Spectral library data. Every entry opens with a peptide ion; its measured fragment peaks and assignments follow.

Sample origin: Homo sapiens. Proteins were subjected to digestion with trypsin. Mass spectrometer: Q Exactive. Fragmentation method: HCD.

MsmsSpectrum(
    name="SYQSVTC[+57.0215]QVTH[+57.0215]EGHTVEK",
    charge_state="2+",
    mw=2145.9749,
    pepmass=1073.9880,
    peakList=[(1582.739,100,"y13"),(1077.185,88),(1094.530,77,"y9"),(1064.986,62,"precursor-H2O(2+)"),(223.108,53,"a2"),(448.182,51,"b4-H2O"),(940.435,39,"y16-NH3(2+)"),(379.160,38,"b3"),(466.191,38,"b4"),(1768.815,38,"y15"),(993.470,37,"y8"),(884.917,36,"y15(2+)"),(1001.442,36),(1193.589,35,"y10"),(1095.518,33),(476.268,32,"y4"),(1481.684,32,"y12"),(1102.574,31),(670.346,29,"y6"),(936.925,29),(547.249,28,"b5-H2O"),(949.442,26),(799.402,24,"y7"),(375.224,17,"y3"),(812.342,16),(792.364,16,"y13(2+) 13C"),(885.408,15),(791.866,14,"y13(2+)"),(886.881,14,"b15(2+)"),(1321.635,14,"y11"),(198.087,13,"internal QS-H2O"),(1000.953,13,"b17(2+)"),(1477.644,13,"b12"),(914.390,12),(251.103,12,"b2"),(948.945,11,"y16(2+)"),(1076.509,11,"y9-H2O"),(936.407,11,"b16(2+)"),(822.370,11),(573.772,10),(741.337,10,"y12(2+)"),(276.154,9,"y2"),(216.098,8,"internal QS")]
)
Est. probability: 0.85